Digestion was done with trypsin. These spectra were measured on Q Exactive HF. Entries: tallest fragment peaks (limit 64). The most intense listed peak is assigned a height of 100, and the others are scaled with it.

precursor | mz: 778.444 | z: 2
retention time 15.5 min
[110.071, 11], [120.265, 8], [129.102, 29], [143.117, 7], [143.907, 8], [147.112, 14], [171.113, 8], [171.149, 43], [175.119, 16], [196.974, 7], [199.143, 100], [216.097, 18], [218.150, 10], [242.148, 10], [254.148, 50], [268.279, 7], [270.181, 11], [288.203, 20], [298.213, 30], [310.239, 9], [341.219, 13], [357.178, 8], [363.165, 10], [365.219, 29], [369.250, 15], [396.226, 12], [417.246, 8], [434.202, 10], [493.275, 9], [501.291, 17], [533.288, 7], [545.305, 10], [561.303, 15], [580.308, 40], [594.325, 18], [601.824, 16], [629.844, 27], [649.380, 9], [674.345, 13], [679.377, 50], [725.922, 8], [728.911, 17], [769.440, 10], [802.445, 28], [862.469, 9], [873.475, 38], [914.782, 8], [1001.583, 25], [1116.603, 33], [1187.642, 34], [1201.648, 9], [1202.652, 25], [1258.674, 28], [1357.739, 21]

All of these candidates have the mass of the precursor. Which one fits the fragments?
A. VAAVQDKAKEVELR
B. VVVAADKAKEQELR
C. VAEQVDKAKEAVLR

VVVAADKAKEQELR, candidate B. How many b and y ions does each candidate match? 7 for A, 20 for B and 4 for C.

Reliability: 0.99
Peak labels:
mz,ion
175.119,y1
288.203,y2
417.246,y3
545.305,y4
674.345,y5
802.445,y6
873.475,y7
1001.583,y8
501.291,y8^2
1116.603,y9
1187.642,y10
594.325,y10^2
1258.674,y11
629.844,y11^2
1357.739,y12
679.377,y12^2
728.911,y13^2
199.143,b2
298.213,b3
369.250,b4
171.149,a2
769.440,parent-H2O^2
143.117,VA-CO internal
171.113,VA internal
242.148,VAA internal
270.181,VVA internal
341.219,VVAA internal
357.178,VAAD internal